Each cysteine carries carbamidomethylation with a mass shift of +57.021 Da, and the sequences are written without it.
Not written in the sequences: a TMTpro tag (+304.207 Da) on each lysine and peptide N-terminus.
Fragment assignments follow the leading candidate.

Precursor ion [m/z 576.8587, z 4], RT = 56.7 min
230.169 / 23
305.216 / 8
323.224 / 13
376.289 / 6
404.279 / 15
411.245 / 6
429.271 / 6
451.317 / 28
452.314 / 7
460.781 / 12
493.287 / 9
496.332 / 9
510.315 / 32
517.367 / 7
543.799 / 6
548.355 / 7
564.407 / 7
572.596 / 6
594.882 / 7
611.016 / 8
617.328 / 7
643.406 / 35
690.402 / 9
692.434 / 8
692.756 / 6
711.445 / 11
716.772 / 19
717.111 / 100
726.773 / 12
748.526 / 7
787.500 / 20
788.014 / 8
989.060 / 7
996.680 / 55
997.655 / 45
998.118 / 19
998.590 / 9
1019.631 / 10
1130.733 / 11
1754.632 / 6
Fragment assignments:
b(4)++: 411.245
y(6)+++: 429.271
y(1): 451.317
b(5)++: 460.781
b(6)++: 510.315
precursor-NH3++++: 572.596
y(5)++: 594.882
y(6)++: 643.406
b(6): 1019.631
Top candidate: RFVNVVPTFGKK
Assignment confidence: 0.90
Competing matches: n/a
Calculated mass: 2303.4299 Da | Precursor error: -10.5 ppm | Share of listed intensity explained: 23% | Cleavages seen: 5 of 11 | Neutral mass: 2303.406 Da | Stretches of unproven order: R1-N4, T8-K11

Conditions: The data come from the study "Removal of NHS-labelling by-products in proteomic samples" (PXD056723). Species in the dataset: Homo sapiens and Bos taurus. Recorded for this sample: strain: Expi293; material: cell line tryptic peptides; treatment: Tris quench. Protease: trypsin. Precursors were fragmented using HCD; instrument: Orbitrap Ascend.